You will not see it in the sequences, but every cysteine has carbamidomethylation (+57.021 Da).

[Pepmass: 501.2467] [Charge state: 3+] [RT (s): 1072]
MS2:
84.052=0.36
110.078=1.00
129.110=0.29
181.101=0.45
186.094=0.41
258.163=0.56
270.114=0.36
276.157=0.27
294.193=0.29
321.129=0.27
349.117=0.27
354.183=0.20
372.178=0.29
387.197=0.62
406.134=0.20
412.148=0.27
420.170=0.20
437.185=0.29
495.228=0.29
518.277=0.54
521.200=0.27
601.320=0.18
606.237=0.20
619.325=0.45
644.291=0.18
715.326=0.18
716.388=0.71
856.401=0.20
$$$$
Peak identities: y2 276.157, y4 518.277, y5 619.325, y6 716.388, y5-H2O 601.320, internal LEE 372.178
Proposed peptides:
  ANQGTENAPTLEEK | highly likely, 90%
Modifications: none; Monoisotopic mass: 1500.7056 Da; Cleavages seen: 4 of 13; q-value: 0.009; Organism: Helicobacter pylori; Order taken from the database: A1-A8, L11-E12, E13-K14

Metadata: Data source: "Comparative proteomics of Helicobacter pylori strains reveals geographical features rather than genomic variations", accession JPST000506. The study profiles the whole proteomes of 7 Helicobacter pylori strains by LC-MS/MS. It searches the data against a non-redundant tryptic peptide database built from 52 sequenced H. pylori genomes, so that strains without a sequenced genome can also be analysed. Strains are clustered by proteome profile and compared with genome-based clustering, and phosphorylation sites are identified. Proteins were proteolysed with trypsin.